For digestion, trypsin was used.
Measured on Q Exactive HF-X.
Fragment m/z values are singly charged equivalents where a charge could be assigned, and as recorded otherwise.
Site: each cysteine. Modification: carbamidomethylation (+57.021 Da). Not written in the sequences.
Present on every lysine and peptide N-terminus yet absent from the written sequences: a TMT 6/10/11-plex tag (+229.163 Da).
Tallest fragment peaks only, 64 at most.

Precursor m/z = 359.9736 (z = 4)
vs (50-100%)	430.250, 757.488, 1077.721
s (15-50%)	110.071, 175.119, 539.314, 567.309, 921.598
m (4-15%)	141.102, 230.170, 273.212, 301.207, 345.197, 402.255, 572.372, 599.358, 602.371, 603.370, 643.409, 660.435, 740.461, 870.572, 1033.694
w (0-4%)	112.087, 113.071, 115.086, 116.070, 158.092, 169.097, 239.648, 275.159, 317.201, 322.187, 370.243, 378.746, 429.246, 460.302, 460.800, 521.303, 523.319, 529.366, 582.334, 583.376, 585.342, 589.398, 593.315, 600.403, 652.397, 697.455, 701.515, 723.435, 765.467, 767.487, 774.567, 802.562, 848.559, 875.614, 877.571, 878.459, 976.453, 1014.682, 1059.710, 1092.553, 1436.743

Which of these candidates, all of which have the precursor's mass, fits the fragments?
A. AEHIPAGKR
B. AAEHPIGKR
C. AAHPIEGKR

Chosen: A (AEHIPAGKR). Matching the b and y ions to the spectrum gives 8 for A, 3 for B and 3 for C.

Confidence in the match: 99%
Fragment matches: {"110.07": "Imm-H", "112.09": "Imm-R-NH3", "141.10": "PA-CO internal", "158.09": "y1-NH3", "169.10": "PA internal", "175.12": "y1", "230.17": "intact tag", "273.21": "a1", "301.21": "b1", "402.26": "a2", "430.25": "b2", "539.31": "a3", "567.31": "b3", "572.37": "y3-NH3", "583.38": "PAGK internal", "589.40": "y3", "643.41": "y4-NH3", "660.44": "y4", "740.46": "y5-NH3", "757.49": "y5", "870.57": "y6"}